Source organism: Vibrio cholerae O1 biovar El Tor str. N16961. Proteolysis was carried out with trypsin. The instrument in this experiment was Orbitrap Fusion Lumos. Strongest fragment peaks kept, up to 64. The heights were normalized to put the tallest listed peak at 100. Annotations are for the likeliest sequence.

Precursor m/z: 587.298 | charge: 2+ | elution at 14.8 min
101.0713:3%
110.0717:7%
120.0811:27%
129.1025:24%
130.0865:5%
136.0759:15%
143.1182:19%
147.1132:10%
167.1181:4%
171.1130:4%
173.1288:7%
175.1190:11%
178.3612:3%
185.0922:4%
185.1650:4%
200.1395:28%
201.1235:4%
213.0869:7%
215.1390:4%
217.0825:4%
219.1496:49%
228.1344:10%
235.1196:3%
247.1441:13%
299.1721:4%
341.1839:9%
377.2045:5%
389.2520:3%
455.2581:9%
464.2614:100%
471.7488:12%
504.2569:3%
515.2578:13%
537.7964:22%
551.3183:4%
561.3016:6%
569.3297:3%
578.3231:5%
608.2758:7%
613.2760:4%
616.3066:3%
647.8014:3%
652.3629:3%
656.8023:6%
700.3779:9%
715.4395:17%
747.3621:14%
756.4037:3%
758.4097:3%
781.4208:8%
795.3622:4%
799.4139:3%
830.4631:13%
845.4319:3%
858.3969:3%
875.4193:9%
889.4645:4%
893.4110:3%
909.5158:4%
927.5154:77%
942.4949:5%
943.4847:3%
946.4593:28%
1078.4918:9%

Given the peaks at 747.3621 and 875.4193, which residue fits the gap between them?
The gap comes to 128.0572. The residue that fits is glutamine (Q), residue mass 128.0586.

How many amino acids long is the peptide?
11 amino acid residues.

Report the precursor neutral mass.
Using (m/z − 1.00728) × 2, the mass is 1172.581 Da.

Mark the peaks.
101.0713 -> immonium Q, 175.1190 -> y1+, 200.1395 -> a2+, 228.1344 -> b2+, 299.1721 -> b3+, 389.2520 -> y3+, 561.3016 -> y5+, 747.3621 -> y7+, 858.3969 -> y8-NH3+, 875.4193 -> y8+, 946.4593 -> y9+

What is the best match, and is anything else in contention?
NIAQGEGDLTR (prob. 99%)